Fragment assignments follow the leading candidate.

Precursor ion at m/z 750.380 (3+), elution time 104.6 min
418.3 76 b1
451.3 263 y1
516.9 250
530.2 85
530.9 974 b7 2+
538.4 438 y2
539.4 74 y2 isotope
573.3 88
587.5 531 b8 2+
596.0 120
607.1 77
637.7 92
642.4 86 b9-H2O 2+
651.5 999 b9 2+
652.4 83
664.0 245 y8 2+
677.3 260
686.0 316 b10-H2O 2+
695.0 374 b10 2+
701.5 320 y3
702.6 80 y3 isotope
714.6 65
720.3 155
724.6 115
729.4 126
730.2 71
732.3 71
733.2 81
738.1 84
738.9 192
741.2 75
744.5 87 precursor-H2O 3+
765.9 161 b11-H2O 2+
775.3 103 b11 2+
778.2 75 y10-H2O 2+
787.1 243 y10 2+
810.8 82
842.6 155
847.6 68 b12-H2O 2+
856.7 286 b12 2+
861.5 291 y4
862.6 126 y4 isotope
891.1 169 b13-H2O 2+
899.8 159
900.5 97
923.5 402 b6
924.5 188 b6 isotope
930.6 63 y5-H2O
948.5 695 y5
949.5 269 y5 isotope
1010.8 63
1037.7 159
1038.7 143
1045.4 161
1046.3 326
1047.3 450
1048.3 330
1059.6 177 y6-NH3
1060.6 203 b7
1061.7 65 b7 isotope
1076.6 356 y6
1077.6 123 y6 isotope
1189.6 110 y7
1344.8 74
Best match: [TMTpro]-LGSDMDHLQSC[Carbamidomethyl]YSK[TMTpro] - near certain
Formula: C83[13C]14H155N21[15N]4O31S2
Calculated mass: 2248.1113 Da
Matched intensity: 68%
Neutral mass: 2248.118 Da
Order taken from the database: G2-D4, M5-D6

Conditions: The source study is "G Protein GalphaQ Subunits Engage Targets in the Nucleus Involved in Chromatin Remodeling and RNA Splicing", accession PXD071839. Taxon: Homo sapiens. The sample: strain: HEK293A; material: cells; extract: streptavidin pulldown of biotinylated proteins; multiplexed conditions: Galphaq(Q209L)-TurboID, Galphaq(wild type)-TurboID, TurboID-CaaX control. Protease: trypsin. Tandem mass spectra were obtained on Orbitrap Fusion by means of CID fragmentation. Low-resolution MS/MS; allow 0.5 m/z on fragment masses.